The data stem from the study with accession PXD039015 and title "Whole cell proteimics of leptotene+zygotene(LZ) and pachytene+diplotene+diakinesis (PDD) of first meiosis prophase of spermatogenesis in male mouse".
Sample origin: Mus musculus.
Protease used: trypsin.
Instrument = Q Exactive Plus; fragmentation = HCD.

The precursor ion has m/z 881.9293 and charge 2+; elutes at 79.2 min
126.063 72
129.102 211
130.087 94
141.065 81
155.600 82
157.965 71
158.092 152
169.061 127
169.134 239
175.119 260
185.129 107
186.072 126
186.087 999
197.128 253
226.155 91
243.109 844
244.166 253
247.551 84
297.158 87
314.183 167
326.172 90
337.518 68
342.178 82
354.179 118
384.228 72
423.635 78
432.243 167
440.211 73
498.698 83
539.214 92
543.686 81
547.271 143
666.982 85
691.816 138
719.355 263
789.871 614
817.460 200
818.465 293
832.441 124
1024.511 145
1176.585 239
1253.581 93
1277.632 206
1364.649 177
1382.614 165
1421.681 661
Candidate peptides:
- NAGVGSTTNELTADSTPK | secure
Modified residues: none
Calculated mass: 1761.8381 Da
Precursor mass error: +3.4 ppm
Share of listed intensity explained: 56%
Bonds covered: 11 of 17
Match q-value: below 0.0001
Taxon: Mus musculus
Order taken from the database: N1-A2, T8-E10, T12-A13, S15-T16, P17-K18
Explained peaks:
186.09 b2
243.11 b3
1421.68 y14
719.36 y7
244.17 y2
1176.59 y11
129.10 y1-H2O
1277.63 y12
1364.65 y13
314.18 a4
432.24 y4
158.09 a2
547.27 y5
169.06 b2-NH3
832.44 y8
130.09 y1-NH3
226.16 y2-H2O
342.18 b4